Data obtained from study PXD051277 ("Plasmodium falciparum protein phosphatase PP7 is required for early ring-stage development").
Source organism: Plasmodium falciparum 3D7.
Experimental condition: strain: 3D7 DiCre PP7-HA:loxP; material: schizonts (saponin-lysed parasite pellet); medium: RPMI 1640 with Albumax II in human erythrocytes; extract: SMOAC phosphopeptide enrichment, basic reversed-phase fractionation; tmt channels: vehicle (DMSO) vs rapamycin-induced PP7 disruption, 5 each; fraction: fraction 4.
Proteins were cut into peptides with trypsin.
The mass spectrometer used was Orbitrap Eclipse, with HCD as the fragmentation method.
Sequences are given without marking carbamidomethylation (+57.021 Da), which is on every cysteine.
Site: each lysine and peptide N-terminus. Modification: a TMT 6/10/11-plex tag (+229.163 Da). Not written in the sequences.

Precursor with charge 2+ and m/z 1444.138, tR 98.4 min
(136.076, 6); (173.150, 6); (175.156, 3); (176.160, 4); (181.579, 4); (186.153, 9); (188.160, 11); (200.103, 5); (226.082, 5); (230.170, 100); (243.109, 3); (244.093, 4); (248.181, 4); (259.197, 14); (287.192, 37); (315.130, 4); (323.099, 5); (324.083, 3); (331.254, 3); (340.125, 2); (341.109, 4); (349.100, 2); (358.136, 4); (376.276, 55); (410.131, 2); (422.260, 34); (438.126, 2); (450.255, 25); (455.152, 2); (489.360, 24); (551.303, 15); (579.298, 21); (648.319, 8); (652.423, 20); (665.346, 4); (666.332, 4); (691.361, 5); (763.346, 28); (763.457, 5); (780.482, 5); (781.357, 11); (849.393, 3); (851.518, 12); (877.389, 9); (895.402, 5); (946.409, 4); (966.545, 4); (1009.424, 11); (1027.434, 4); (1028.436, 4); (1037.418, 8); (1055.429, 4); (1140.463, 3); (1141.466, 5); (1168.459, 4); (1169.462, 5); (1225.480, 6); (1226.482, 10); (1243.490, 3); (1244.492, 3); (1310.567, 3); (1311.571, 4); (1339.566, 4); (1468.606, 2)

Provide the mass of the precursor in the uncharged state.
2886.261 Da. Working: subtract the proton mass 1.00728 from the m/z, then multiply by 2.

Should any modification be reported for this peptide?
Yes - phosphorylation on S4.

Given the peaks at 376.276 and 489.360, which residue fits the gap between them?
The step is 113.084; leucine or isoleucine (L/I) has residue mass 113.084 and matches it.

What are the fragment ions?
136.076 imm Y, 200.103 AQ internal, 226.082 EN-H2O internal, 230.170 whole tag, 243.109 NQ internal, 244.093 EN internal, 259.197 a1, 287.192 b1, 315.130 QDA internal, 340.125 ENN-H2O internal, 349.100 CMG internal, 358.136 ENN internal, 376.276 y1, 422.260 a2, 450.255 b2, 489.360 y2, 551.303 a3, 579.298 b3, 648.319 b4-H3PO4, 652.423 y3, 763.346 b5-H3PO4, 763.457 y4-NH3, 780.482 y4, 851.518 y5, 877.389 b6-H3PO4, 966.545 y6, 1037.418 b7-H3PO4, 1168.459 b8-H3PO4, 1169.462 b8-H3PO4 13C, 1225.480 b9-H3PO4

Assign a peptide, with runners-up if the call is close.
GYES(+79.97)DNCMGLENNQDAQYLK
Match probability: 0.99

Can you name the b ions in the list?
b1, b2 and b3.

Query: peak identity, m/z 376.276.
The signal at m/z 376.276 is annotated y1: the last residue (K), charge 1+.

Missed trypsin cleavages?
No missed cleavages.